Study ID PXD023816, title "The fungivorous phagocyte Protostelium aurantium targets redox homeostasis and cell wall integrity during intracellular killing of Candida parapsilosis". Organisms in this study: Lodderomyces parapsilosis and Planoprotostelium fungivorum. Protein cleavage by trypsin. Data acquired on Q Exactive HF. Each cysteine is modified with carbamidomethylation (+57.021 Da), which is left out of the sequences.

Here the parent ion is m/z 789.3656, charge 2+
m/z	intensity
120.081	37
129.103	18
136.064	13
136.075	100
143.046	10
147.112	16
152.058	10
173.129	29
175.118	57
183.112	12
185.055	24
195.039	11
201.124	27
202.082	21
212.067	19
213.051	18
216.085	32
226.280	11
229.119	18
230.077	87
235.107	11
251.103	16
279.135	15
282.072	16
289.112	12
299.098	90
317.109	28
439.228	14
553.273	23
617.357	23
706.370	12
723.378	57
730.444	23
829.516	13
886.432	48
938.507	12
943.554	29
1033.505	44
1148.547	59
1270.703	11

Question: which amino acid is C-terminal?
It is arginine (R).

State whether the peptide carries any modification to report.
Modifications to report: none.

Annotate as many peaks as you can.
m/z 175.118: y1
m/z 439.228: y3
m/z 553.273: y4
m/z 723.378: y6
m/z 886.432: y7
m/z 1033.505: y8
m/z 1148.547: y9
m/z 230.077: b2
m/z 317.109: b3
m/z 212.067: b2-H2O
m/z 213.051: b2-NH3
m/z 299.098: b3-H2O
m/z 202.082: a2
m/z 289.112: a3
m/z 173.129: SI-CO internal
m/z 183.112: SI-H2O internal
m/z 201.124: SI internal
m/z 120.081: immonium F
m/z 136.075: immonium Y

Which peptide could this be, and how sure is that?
{"DNSIDFYGLNTYR": "99%"}
Probable co-eluting peptide: LDYDQGGVITIIDR/2 at m/z 789.41, with b2 229.119, y5 617.357, y6 730.444, y7 829.516, y9 943.554